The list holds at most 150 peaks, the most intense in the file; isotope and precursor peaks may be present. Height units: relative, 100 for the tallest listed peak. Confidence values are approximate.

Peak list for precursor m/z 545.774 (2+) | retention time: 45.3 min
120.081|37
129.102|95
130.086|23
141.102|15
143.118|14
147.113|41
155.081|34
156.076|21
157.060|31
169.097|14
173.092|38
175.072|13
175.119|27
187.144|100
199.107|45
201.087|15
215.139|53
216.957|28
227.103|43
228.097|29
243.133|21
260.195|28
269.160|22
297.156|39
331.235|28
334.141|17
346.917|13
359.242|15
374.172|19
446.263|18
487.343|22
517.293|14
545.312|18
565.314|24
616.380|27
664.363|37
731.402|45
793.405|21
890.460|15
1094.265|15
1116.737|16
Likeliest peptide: EAPEFADALK
Estimated probability: 99%
Monoisotopic mass: 1089.5342 Da
Cleavage: one end was not made by the enzyme
Stretches of unproven order: E1-A2
Fragment annotation: immonium F 120.08, y1-H2O 129.10, y1-NH3 130.09, y1 147.11, a2 173.09, b2 201.09, y2 260.20, y3 331.24, internal FAD 334.14, internal PEF 374.17, y4 446.26, y5 517.29, y6 664.36, y7 793.41, y8 890.46

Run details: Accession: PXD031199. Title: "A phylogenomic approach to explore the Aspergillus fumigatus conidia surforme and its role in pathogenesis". Experimental condition: material: conidial surface peptides (trypsin shaving); medium: potato dextrose agar. The protease here was trypsin. These spectra were measured on Q Exactive HF.